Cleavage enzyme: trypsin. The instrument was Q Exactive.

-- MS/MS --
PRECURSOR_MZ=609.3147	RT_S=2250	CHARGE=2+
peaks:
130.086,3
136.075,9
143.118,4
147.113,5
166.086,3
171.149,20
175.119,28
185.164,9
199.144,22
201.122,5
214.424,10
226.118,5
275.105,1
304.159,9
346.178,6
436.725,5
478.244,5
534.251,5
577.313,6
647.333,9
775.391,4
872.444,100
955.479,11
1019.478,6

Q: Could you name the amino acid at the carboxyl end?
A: Residue: arginine (R).

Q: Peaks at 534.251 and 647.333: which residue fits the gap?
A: Here the gap is 113.082, a match for leucine or isoleucine (L/I) with its residue mass of 113.084.

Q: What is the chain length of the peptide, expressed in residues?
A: Length: 10 residues.

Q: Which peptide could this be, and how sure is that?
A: VVM(+15.99)PQLTEER (confident)

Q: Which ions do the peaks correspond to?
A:
171.149 → a2
175.119 → y1
199.144 → b2
226.118 → internal PQ
304.159 → y2
346.178 → b3
436.725 → y7++
534.251 → y4
577.313 → precursor-CH4SO++
647.333 → y5
775.391 → y6
872.444 → y7
955.479 → y8-CH4SO
1019.478 → y8